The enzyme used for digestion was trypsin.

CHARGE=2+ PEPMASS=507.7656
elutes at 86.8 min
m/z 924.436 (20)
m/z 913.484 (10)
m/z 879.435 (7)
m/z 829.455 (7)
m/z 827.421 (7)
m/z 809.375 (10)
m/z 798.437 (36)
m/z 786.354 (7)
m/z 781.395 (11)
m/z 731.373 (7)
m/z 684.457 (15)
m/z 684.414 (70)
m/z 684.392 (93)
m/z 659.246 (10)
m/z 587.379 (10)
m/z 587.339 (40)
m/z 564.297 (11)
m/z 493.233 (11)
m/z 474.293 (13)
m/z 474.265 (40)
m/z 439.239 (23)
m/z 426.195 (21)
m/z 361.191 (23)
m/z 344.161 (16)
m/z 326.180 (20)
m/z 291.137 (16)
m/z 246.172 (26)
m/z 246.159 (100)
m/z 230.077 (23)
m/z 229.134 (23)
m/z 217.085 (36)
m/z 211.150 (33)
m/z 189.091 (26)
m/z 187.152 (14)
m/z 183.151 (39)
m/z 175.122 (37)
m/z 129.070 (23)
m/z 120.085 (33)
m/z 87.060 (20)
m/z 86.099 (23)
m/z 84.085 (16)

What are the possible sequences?
TDNPLLDAR
ID confidence: 99%

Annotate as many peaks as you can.
imm. L/I 86.099
y(1) 175.122
a(2) 189.091
b(2) 217.085
y(2)-17 229.134
y(2) 246.159
y(3)-17 344.161
y(3) 361.191
y(4) 474.265
y(6) 684.414
y(8) 913.484

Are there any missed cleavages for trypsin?
Missed sites: 0.

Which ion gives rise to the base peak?
The peak at m/z 246.159 is assigned to y(2), which represents the last 2 residues (AR), charge 1+.

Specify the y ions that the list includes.
y1, y2, y3, y4, y6 and y8.

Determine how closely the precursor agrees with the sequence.
The computed m/z is 507.7644; the error is therefore +2.4 ppm.